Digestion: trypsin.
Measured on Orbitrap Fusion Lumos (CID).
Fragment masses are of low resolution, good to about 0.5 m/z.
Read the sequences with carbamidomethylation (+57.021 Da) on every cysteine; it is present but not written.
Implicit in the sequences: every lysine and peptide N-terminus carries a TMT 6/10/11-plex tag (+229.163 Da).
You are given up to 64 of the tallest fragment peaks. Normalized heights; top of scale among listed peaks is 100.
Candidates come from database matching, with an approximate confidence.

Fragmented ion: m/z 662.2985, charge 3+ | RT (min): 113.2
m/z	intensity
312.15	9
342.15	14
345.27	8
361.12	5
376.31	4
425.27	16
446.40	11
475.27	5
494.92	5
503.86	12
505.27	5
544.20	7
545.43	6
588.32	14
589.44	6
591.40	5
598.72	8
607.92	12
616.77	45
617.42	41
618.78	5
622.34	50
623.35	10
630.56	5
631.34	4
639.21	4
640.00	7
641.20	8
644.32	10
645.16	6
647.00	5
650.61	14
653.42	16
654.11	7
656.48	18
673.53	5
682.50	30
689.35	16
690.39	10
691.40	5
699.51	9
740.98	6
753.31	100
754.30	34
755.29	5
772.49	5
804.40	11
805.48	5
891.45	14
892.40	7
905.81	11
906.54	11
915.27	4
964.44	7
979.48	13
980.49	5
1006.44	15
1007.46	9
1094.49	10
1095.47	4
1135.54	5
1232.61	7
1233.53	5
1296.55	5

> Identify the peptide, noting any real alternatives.
NYDMPEDSDTYLHR (confidence 99%)

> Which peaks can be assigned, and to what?
- 312.15: y2
- 345.27: y5^2
- 425.27: y3
- 446.40: y7^2
- 503.86: y8^2
- 588.32: y4
- 589.44: y4 isotope
- 591.40: b8^2
- 607.92: y10-H2O^2
- 616.77: y10^2
- 622.34: b3
- 623.35: b3 isotope
- 656.48: precursor-H2O^3
- 682.50: y11^2
- 689.35: y5
- 699.51: b10^2
- 753.31: b4
- 754.30: b4 isotope
- 804.40: y6
- 805.48: y6 isotope
- 891.45: y7
- 892.40: y7 isotope
- 905.81: b13^2
- 979.48: b6
- 980.49: b6 isotope
- 1006.44: y8
- 1007.46: y8 isotope
- 1094.49: b7
- 1095.47: b7 isotope
- 1135.54: y9
- 1232.61: y10
- 1233.53: y10 isotope
- 1296.55: b9

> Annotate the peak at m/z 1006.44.
The ion observed at m/z 1006.44 is y8. It represents the last 8 residues (DSDTYLHR), charge 1+.

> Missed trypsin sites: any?
It has none.

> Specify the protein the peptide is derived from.
ATP-dependent RNA helicase DDX39A (Ddx39a, Q5U216), residues 360 to 373; it is shared, with other genes numbering 3.